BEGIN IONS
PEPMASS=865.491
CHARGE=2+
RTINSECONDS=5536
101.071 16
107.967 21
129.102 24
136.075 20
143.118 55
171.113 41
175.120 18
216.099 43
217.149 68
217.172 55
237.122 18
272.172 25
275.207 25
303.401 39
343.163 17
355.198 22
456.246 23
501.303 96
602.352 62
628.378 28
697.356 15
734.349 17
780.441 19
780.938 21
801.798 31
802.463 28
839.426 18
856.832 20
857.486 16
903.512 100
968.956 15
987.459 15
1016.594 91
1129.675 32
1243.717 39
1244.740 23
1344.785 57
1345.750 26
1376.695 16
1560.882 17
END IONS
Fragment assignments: y2 275.207, y4 501.303, y5 602.352, y7 802.463, y8 903.512, y9 1016.594, y10 1129.675, y11 1243.717, y12 1344.785, y14 2+ 780.441, b2 171.113, y1-H2O 129.102, b7-NH3 697.356, a2 143.118, int(SQ) 216.099, int(PEK) 355.198, int(TPEK) 456.246, Q immonium 101.071, y14 2+ isotope 780.938
Possible peptides:
1) GISQTNLITTVTPEKK | near certain
Theoretical neutral mass: 1728.9622 Da
Matched intensity: 61%
Bonds covered: 10 of 15
From protein: Band 4.1-like protein 3 (EPB41L3, Q9Y2J2)
Species: Homo sapiens

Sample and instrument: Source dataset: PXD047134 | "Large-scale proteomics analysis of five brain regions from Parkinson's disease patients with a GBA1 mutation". This sample is of Homo sapiens origin. Proteolysis was carried out with trypsin. Acquisition details: instrument Q Exactive HF, fragmentation HCD.